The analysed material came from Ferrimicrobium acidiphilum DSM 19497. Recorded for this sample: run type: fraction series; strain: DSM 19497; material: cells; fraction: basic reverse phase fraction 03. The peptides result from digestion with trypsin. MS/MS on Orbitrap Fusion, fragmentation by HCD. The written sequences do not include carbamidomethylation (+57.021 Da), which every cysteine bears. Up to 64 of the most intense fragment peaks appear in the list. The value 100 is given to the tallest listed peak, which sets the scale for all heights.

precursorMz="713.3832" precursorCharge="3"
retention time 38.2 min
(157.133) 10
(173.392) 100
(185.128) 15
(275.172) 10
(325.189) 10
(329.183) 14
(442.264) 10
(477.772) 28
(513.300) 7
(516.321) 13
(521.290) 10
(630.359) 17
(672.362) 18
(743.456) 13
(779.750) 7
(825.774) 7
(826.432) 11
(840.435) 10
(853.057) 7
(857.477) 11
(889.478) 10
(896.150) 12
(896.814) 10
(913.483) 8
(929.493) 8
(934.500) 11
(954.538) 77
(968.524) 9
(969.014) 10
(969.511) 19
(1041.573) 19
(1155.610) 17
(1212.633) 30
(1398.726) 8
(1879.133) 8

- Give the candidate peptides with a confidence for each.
  * LASAVAINWGNSPNLNLQGAK | 99%

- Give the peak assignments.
  - a2, 157.133
- b2, 185.128
- y3, 275.172
- b4-18, 325.189
- int ASAV, 329.183
- b5, 442.264
- y9(2+), 477.772
- b6, 513.300
- y5, 516.321
- y10(2+), 521.290
- y6, 630.359
- y16-17(2+), 840.435
- y8, 857.477
- y17-18(2+), 889.478
- y9, 954.538
- y19-18(2+), 968.524
- y19-17(2+), 969.014
- y19-17(2+)+i, 969.511
- y10, 1041.573
- y11, 1155.610
- y12, 1212.633
- y13, 1398.726

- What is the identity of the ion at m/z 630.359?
  What appears at m/z 630.359 is y6, namely the last 6 residues (NLQGAK), charge 1+.

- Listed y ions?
  y3, y5, y6, y8, y9, y10, y11, y12 and y13.

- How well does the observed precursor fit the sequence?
  Error in ppm: -0.1 (calculated m/z 713.3833).

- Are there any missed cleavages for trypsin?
  No, none.